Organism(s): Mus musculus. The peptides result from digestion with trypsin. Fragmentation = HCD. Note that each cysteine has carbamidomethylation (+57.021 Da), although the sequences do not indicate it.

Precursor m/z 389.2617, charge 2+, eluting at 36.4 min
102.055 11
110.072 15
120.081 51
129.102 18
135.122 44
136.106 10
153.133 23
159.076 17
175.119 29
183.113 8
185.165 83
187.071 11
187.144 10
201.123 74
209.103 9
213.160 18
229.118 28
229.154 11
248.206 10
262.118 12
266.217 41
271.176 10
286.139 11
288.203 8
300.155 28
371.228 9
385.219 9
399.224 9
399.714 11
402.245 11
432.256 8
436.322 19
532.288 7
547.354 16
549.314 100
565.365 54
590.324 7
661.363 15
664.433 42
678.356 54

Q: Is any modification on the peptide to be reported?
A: Yes, it has a heavy SILAC label on K7.

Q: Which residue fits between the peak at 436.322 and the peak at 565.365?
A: The separation is 129.043, consistent with glutamate (E) at residue mass 129.043.

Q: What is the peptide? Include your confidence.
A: IVEGILK(+6)
Probability: 0.99

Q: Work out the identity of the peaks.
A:
m/z 102.055: imm E
m/z 135.122: y1-H2O
m/z 136.106: y1-NH3
m/z 153.133: y1
m/z 185.165: a2
m/z 213.160: b2
m/z 248.206: y2-H2O
m/z 266.217: y2
m/z 286.139: internal VEG
m/z 300.155: internal EGI
m/z 371.228: a4
m/z 399.224: b4
m/z 436.322: y4
m/z 547.354: y5-H2O
m/z 565.365: y5
m/z 664.433: y6

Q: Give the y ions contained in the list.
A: y1, y2, y4, y5 and y6.

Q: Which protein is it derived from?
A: Elongin-B (Elob, P62869), residues 30 to 36.